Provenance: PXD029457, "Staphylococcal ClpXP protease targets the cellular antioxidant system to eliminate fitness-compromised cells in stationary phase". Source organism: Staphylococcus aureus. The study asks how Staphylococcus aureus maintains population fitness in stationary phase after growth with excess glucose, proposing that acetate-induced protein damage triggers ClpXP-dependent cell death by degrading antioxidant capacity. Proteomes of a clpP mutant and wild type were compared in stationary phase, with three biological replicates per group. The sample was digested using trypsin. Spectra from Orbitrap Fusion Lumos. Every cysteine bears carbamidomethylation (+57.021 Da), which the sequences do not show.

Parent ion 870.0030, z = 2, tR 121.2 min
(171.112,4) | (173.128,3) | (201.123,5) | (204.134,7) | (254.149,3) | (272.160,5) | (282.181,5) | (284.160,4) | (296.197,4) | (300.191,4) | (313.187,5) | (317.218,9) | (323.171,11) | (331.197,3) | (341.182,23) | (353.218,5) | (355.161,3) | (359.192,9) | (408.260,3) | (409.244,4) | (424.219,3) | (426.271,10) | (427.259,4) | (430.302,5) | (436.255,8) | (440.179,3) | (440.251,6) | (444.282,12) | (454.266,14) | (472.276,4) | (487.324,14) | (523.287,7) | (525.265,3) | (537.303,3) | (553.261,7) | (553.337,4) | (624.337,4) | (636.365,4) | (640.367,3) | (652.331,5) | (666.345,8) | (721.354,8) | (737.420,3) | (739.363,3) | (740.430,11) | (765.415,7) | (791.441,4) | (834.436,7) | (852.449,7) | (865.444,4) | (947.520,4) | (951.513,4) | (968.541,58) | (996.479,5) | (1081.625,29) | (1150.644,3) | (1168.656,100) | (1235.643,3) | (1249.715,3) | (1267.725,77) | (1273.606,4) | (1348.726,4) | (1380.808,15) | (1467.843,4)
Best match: LGTSIVSIVEN(-nh3)GVGLLGK - more likely than not, 70%
Peak assignments:
* 1168.66 = y_12
* 1267.73 = y_13
* 968.54 = y_10
* 1081.63 = y_11
* 341.18 = b_4-H2O
* 1380.81 = y_14
* 454.27 = b_5-H2O
* 487.32 = y_5
* 444.28 = a_5
* 740.43 = y_8
* 317.22 = y_3
* 359.19 = b_4
* 204.13 = y_2
* 852.45 = y_9-NH3
* 201.12 = internal SI
* 272.16 = b_3
* 430.30 = y_4
* 1467.84 = y_15
* 300.19 = y_3-NH3
* 553.34 = b_6-H2O
* 171.11 = b_2
* 472.28 = b_5
* 951.51 = y_10-NH3
* 640.37 = b_7-H2O
* 1150.64 = y_12-H2O
* 1249.72 = y_13-H2O
* 331.20 = a_4
* 1235.64 = b_13-NH3
* 254.15 = b_3-H2O
* 173.13 = internal SI-CO